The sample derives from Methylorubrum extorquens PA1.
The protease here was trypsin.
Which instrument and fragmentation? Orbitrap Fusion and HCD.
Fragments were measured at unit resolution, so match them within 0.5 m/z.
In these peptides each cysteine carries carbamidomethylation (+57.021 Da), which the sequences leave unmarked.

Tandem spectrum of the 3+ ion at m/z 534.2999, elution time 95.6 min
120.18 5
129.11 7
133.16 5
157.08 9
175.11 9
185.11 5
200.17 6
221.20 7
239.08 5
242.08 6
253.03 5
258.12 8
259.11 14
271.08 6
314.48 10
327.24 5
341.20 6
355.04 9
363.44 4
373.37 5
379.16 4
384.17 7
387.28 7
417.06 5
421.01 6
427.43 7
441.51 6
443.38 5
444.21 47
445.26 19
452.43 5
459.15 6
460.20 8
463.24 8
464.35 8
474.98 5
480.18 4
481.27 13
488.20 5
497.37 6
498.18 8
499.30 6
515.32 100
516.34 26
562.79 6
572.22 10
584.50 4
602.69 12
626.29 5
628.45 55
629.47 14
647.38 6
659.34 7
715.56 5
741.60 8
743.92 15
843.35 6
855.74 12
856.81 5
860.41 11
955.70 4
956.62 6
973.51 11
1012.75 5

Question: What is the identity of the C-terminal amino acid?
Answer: R, arginine.

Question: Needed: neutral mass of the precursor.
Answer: (m/z − 1.00728) × 3 = 1599.878 Da.

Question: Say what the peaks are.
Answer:
175.11  y1 +R
387.28  y3 +LV
444.21  y4 +G
515.32  y5 +A
628.45  y6 +L
741.60  y7 +L
562.79  y11++
259.11  b3 +SGN
647.38  b7
860.41  b9 +VN
973.51  b10 +L
157.08  y1-H2O
242.08  b3-NH3
459.15  b5-H2O
460.20  b5-NH3
572.22  b6-H2O
843.35  b9-NH3
445.26  y4 13C
516.34  y5 13C
629.47  y6 13C

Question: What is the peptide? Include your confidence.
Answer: SGNMSLGVNLLAGLVR (0.99)

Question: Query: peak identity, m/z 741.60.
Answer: The ion y7 gives the peak at m/z 741.60; it corresponds to the last 7 residues (LLAGLVR), charge 1+.

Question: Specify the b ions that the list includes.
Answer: b3, b7, b9 and b10.